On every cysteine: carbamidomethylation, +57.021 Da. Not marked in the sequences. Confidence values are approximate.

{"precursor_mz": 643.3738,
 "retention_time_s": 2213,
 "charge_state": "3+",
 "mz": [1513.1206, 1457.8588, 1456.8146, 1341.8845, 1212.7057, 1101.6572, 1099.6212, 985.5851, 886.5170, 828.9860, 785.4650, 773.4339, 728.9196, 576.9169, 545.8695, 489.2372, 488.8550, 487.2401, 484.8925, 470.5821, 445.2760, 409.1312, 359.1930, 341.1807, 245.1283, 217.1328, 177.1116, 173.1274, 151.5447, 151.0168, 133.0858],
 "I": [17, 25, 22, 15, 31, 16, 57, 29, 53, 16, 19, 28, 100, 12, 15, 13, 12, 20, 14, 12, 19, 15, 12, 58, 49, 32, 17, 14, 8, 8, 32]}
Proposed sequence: TGISIPFINVLELRPMK [99%]
Mods: none
Precursor error: +1.6 ppm
Neutral mass: 1927.100 Da
Peak assignments: y6 773.4339, y7 886.5170, y8 985.5851, y9 1099.6212, y10 1212.7057, y12 1456.8146, y12(2+) 728.9196, y13(2+) 785.4650, y14(2+) 828.9860, b4 359.1930, b4-H2O 341.1807, PF-CO internal 217.1328, PF internal 245.1283

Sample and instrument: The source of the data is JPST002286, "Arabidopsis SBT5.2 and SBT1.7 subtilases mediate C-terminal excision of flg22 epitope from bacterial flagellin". Recorded for this sample: organism: Arabidopsis thaliana; strain: Columbia; material: native 2D gel piece of submerged culture medium; genotype: wild type; medium: B5 liquid medium with 1% sucrose; extract: in-gel Lys-C/trypsin digest. Digested with trypsin. Measured on Q Exactive (HCD).